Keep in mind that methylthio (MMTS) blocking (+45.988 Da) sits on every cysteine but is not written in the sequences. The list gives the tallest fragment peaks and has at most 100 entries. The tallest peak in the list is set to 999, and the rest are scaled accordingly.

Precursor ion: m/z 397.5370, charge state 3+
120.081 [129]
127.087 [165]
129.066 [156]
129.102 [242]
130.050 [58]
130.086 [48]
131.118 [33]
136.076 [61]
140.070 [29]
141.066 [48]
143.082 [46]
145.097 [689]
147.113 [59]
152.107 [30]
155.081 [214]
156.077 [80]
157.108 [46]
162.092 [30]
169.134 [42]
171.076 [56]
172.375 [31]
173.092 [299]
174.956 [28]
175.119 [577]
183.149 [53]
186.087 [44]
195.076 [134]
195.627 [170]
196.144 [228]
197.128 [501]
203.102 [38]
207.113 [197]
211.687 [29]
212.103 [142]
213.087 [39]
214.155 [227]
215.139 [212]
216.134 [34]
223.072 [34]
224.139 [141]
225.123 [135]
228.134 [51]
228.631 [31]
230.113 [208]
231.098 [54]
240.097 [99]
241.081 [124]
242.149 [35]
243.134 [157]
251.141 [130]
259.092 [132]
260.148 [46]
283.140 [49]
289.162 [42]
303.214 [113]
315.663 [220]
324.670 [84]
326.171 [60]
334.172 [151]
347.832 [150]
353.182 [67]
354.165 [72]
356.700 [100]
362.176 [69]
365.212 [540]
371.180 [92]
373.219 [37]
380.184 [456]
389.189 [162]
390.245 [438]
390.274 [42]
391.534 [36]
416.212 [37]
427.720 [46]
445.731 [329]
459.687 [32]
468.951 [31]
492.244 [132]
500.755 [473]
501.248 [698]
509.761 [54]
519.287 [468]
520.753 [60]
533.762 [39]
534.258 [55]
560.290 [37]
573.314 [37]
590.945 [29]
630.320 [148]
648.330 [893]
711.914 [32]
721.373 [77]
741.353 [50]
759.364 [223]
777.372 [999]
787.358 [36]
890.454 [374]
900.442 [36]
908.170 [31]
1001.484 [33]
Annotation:
| m/z | ion |
|---|---|
| 175.119 | y1 |
| 303.214 | y2 |
| 390.245 | y3 |
| 195.627 | y3 2+ |
| 519.287 | y4 |
| 260.148 | y4 2+ |
| 648.330 | y5 |
| 324.670 | y5 2+ |
| 777.372 | y6 |
| 389.189 | y6 2+ |
| 890.454 | y7 |
| 445.731 | y7 2+ |
| 509.761 | y8 2+ |
| 560.290 | y9 2+ |
| 173.092 | b2 |
| 157.108 | y1-H2O |
| 373.219 | y3-NH3 |
| 251.141 | y4-H2O 2+ |
| 630.320 | y5-H2O |
| 315.663 | y5-H2O 2+ |
| 759.364 | y6-H2O |
| 380.184 | y6-H2O 2+ |
| 1001.484 | y8-NH3 |
| 500.755 | y8-H2O 2+ |
| 501.248 | y8-NH3 2+ |
| 155.081 | b2-H2O |
| 283.140 | b3-H2O |
| 145.097 | a2 |
| 391.534 | parent-H2O 3+ |
| 212.103 | int. TQ-H2O |
| 214.155 | int. QL-CO |
| 215.139 | int. LE-CO |
| 216.134 | int. SK |
| 225.123 | int. LE-H2O |
| 230.113 | int. TQ |
| 231.098 | int. EE-CO |
| 241.081 | int. EE-H2O |
| 242.149 | int. QL |
| 243.134 | int. LE |
| 259.092 | int. EE |
Possible sequences:
- ATQLEEESKR (confidence 0.99)
Modified residues: none
Theoretical neutral mass: 1189.5939 Da
Precursor mass error: -3.9 ppm
Share of listed intensity explained: 66%
Bonds covered: 9 of 9
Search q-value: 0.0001
Protein: Zn-dependent PLC domain-containing protein (AXG93_3242s1490, A0A176WK08)
Position in protein: 107-116

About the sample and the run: Species sampled: Marchantia polymorpha. The digesting enzyme was trypsin. Fragmentation by HCD; spectra measured on Orbitrap Exploris 480.